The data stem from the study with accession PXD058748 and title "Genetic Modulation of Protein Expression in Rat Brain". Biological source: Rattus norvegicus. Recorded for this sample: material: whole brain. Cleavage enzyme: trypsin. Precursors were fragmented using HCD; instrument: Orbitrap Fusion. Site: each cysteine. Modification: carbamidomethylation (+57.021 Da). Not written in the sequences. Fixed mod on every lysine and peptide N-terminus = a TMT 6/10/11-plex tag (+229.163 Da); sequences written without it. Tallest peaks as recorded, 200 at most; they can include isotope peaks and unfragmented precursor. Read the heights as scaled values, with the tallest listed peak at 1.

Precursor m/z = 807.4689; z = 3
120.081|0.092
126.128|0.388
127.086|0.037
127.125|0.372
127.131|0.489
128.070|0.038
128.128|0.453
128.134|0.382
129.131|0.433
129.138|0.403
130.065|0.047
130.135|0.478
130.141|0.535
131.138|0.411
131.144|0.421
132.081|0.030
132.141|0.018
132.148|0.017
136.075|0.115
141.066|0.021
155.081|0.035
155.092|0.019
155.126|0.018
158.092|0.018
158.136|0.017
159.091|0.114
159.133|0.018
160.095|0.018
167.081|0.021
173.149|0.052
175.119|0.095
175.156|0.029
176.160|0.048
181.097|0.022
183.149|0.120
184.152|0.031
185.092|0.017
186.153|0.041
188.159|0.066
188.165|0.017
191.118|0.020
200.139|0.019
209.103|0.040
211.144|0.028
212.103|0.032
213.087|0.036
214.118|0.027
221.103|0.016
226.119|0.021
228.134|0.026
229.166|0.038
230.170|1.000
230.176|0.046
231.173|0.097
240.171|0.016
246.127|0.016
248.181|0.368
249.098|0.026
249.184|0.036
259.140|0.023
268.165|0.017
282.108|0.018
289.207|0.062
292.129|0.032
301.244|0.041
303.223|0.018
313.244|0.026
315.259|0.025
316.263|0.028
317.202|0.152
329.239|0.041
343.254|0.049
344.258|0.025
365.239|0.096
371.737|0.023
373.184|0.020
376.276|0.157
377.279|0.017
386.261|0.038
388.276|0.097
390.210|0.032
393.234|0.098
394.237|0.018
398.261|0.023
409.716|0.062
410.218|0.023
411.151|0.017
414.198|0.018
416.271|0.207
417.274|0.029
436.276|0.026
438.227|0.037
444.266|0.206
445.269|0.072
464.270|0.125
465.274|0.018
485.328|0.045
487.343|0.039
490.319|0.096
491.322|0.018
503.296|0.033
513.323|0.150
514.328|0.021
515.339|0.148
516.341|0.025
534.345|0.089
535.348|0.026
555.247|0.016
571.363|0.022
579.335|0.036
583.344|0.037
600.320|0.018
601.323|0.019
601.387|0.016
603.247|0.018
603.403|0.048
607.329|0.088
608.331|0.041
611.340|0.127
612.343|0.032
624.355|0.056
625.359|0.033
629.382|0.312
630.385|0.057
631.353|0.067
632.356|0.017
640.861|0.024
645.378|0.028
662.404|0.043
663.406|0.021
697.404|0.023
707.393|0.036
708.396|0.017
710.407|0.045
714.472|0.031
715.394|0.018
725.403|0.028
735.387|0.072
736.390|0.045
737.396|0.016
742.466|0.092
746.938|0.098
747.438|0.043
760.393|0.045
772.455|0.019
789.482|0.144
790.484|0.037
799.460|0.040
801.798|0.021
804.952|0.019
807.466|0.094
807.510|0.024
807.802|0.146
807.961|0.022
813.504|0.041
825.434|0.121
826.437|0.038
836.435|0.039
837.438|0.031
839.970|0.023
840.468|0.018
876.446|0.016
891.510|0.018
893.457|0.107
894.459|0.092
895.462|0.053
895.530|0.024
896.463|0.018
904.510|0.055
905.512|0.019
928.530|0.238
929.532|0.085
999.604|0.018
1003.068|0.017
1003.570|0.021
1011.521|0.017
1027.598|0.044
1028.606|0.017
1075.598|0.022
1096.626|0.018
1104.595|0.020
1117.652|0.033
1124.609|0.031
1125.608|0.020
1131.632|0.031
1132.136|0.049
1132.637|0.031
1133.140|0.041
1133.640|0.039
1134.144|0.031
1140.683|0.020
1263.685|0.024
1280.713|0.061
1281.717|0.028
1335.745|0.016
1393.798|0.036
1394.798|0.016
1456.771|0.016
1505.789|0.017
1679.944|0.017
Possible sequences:
1. SVVNLADVIYKEQLNTR (prob. 99%)
Formula: C102[13C]8H184N26[15N]2O32
Error: +0.3 ppm
Bonds covered: 15 of 16
Order not shown by the fragments: N15-T16
Assigned peaks: 126.128 -> tag reporter; 127.125 -> tag reporter; 127.131 -> tag reporter; 128.128 -> tag reporter; 128.134 -> tag reporter; 129.131 -> tag reporter; 129.138 -> tag reporter; 130.135 -> tag reporter; 130.141 -> tag reporter; 131.138 -> tag reporter; 131.144 -> tag reporter; 132.141 -> tag reporter M+1; 132.148 -> tag reporter M+1; 136.075 -> immonium Y; 158.092 -> y1-NH3; 175.119 -> y1; 230.170 -> cleaved tag; 231.173 -> cleaved tag M+1; 259.140 -> y2-NH3; 289.207 -> a1; 317.202 -> b1; 373.184 -> y3-NH3; 388.276 -> a2; 390.210 -> y3; 398.261 -> b2-H2O; 414.198 -> int(NLAD); 416.271 -> b2; 417.274 -> b2 M+1; 487.343 -> a3; 503.296 -> y4; 515.339 -> b3; 516.341 -> b3 M+1; 601.387 -> a4; 629.382 -> b4; 630.385 -> b4 M+1; 631.353 -> y5; 632.356 -> y5 M+1; 640.861 -> y8++; 697.404 -> y9++; 714.472 -> a5; 742.466 -> b5; 746.938 -> y10++; 747.438 -> y10++ M+1; 760.393 -> y6; 801.798 -> precursor-NH3+++; 807.466 -> precursor+++; 807.802 -> precursor+++ M+1; 813.504 -> b6; 839.970 -> y12++; 840.468 -> y12++ M+1; 895.530 -> b12++; 928.530 -> b7; 929.532 -> b7 M+1; 999.604 -> a8; 1003.068 -> y15++; 1003.570 -> y15++ M+1; 1027.598 -> b8; 1028.606 -> b8 M+1; 1117.652 -> y7; 1140.683 -> b9; 1263.685 -> y8-NH3; 1280.713 -> y8; 1281.717 -> y8 M+1; 1393.798 -> y9; 1394.798 -> y9 M+1